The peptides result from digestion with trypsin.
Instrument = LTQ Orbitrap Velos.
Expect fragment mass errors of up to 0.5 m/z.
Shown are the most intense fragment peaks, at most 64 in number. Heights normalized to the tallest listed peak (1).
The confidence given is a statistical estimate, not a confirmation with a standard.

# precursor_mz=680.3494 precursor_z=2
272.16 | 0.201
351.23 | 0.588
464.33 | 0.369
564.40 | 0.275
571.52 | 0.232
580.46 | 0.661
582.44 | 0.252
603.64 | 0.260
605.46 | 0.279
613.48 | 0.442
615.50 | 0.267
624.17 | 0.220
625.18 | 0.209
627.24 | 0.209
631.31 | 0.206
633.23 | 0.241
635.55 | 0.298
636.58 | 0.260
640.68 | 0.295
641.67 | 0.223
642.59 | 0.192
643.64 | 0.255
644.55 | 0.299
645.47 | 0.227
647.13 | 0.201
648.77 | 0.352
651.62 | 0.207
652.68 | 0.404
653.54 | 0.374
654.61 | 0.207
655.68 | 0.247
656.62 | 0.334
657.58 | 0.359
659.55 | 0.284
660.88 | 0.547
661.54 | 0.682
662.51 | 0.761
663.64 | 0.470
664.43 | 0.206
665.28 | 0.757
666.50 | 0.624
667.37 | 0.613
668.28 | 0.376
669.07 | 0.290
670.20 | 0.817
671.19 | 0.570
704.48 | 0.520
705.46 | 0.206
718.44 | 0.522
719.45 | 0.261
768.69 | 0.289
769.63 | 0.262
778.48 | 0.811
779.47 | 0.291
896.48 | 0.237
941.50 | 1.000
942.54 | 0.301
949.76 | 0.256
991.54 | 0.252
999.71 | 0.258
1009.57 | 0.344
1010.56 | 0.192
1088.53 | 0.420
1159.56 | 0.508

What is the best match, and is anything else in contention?
SIAFYTNVLGM(+15.99)K
Match confidence: secure, 99%

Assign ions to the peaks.
941.50 is y8, 778.48 is y7, 580.46 is y10^2, 351.23 is y3, 1159.56 is y10, 1088.53 is y9, 464.33 is y4, 1009.57 is b9, 942.54 is y8 13C, 779.47 is y7 13C, 564.40 is b5-18, 991.54 is b9-18, 582.44 is b5, 896.48 is b8, 272.16 is b3, 1010.56 is b9 13C

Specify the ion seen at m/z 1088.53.
m/z 1088.53 corresponds to y9, i.e. the last 9 residues (FYTNVLGMK), charge 1+.

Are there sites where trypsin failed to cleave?
Missed sites: 0.

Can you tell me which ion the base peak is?
The ion at m/z 941.50 is y8, corresponding to the last 8 residues (YTNVLGMK), charge 1+.